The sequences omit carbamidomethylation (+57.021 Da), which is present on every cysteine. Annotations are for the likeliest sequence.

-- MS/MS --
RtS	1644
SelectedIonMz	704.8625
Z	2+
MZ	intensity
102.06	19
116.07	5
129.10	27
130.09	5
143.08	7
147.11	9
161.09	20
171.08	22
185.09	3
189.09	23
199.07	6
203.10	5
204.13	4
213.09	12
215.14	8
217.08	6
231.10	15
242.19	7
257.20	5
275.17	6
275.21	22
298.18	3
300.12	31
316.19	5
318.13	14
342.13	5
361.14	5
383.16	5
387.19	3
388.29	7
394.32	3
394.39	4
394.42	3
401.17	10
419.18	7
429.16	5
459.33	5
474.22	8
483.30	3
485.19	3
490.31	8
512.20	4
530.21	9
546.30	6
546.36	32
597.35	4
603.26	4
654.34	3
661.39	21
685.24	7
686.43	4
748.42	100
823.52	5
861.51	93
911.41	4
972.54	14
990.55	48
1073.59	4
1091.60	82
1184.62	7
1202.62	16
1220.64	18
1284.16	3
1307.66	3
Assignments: y1 147.11, y2 275.21, y3 388.29, y4 459.33, y5 546.36, y6 661.39, y7 748.42, y8 861.51, y9 990.55, y10 1091.60, y10^2+ 546.30, y11 1220.64, y12 1307.66, y12^2+ 654.34, b2 189.09, b3 318.13, b4 419.18, y1-H2O 129.10, y1-NH3 130.09, y2-H2O 257.20, y9-H2O 972.54, y10-H2O 1073.59, y11-H2O 1202.62, b2-H2O 171.08, b3-H2O 300.12, b4-H2O 401.17, b5-H2O 530.21, a2 161.09, int. SE-H2O 199.07, int. ET-CO 203.10, int. ET-H2O 213.09, int. SE 217.08, int. ET 231.10, int. LK 242.19, int. SDSA 361.14, int. DSAL 387.19, imm. E 102.06
Interpretation: TSETELSDSALKK
Assignment confidence: 99%
Calculated mass: 1407.7093 Da; Share of listed intensity explained: 85%; Bonds covered: 12 of 12; Precursor neutral mass: 1407.710 Da

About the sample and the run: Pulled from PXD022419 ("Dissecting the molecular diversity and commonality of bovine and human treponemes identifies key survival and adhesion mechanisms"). The proteins underwent trypsin digestion. The mass spectrometer was Q Exactive.